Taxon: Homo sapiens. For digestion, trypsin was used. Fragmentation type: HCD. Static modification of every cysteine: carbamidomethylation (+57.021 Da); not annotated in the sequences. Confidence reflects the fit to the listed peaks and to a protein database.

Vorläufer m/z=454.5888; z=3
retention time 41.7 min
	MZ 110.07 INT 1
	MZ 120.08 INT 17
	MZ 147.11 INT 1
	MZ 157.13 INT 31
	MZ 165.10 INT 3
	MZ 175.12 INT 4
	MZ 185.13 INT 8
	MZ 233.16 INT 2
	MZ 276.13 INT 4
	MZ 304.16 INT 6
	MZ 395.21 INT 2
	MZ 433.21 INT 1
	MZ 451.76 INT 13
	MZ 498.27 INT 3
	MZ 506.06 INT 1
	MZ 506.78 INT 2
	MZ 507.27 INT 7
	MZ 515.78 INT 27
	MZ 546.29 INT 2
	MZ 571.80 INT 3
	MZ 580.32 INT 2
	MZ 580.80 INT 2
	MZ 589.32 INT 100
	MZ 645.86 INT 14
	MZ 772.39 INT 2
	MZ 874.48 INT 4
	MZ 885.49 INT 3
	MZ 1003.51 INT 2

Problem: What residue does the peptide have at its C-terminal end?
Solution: Arginine, i.e. R.

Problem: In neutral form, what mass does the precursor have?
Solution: Multiplying (m/z − 1.00728) by 3 gives a neutral mass of 1360.745 Da.

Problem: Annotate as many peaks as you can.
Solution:
  175.12 y1
  304.16 y2
  546.29 y4
  395.21 y6^2
  451.76 y7^2
  515.78 y8^2
  589.32 y9^2
  645.86 y10^2
  185.13 b2
  772.39 y6-NH3
  885.49 y7-NH3
  506.78 y8-H2O^2
  507.27 y8-NH3^2
  580.32 y9-H2O^2
  580.80 y9-NH3^2
  157.13 a2
  276.13 internal FQ
  120.08 imm F

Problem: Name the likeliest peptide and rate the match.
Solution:
  ALFQLSRLEER: high

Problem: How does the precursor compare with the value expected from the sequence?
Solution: With a calculated m/z of 454.5894, the error comes to -1.3 ppm.

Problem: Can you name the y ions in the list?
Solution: y1, y2, y4, y6, y7, y8, y9 and y10.

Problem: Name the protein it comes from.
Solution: Protein unc-45 homolog A (UNC45A, Q9H3U1), residues 573 to 583.

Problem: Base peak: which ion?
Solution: Identity of m/z 589.32: y9^2 - the last 9 residues (FQLSRLEER), charge 2+.